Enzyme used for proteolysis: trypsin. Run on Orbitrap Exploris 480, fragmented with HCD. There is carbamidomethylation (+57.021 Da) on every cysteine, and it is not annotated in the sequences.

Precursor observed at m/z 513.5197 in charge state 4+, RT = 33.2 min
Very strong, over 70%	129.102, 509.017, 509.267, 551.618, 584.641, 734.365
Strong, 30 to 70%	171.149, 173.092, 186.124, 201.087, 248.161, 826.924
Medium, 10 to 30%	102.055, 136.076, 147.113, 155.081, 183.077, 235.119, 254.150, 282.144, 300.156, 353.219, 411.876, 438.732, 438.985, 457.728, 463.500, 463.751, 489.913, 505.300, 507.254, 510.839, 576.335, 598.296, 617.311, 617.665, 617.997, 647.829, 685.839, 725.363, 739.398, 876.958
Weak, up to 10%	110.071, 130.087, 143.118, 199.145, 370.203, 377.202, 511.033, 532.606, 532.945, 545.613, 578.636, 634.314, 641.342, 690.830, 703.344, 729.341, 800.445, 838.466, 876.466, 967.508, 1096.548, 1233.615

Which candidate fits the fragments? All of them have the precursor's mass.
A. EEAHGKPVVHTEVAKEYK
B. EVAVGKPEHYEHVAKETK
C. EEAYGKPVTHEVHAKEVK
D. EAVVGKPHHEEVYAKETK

D; EAVVGKPHHEEVYAKETK.

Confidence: 99%
Assigned peaks: {"a1": 102.055, "immonium H": 110.071, "y1-H2O": 129.102, "y1-NH3": 130.087, "immonium Y": 136.076, "y1": 147.113, "int. VV-CO": 171.149, "a2": 173.092, "b2-H2O": 183.077, "int. GK": 186.124, "int. VV": 199.145, "b2": 201.087, "int. PH": 235.119, "y2": 248.161, "b3-H2O": 282.144, "b3": 300.156, "y6 2+": 370.203, "y3": 377.202, "y10 3+": 411.876, "y15 4+": 438.732, "y15 4+ 13C": 438.985, "y16 4+": 463.500, "y16 4+ 13C": 463.751, "y12 3+": 489.913, "y4": 505.300, "p-H2O 4+": 509.017, "p-NH3 4+": 509.267, "y13 3+": 532.606, "y13 3+ 13C": 532.945, "y14 3+": 551.618, "y5": 576.335, "y15 3+": 584.641, "b11-H2O 2+": 598.296, "y10 2+": 617.311, "y16 3+": 617.665, "y16 3+ 13C": 617.997, "y17 3+": 641.342, "b12-H2O 2+": 647.829, "y11 2+": 685.839, "y12-H2O 2+": 725.363, "y12 2+": 734.365, "y6": 739.398, "b8-H2O": 800.445, "y14 2+": 826.924, "y7": 838.466, "y15 2+": 876.466, "y8": 967.508, "y9": 1096.548, "y10": 1233.615}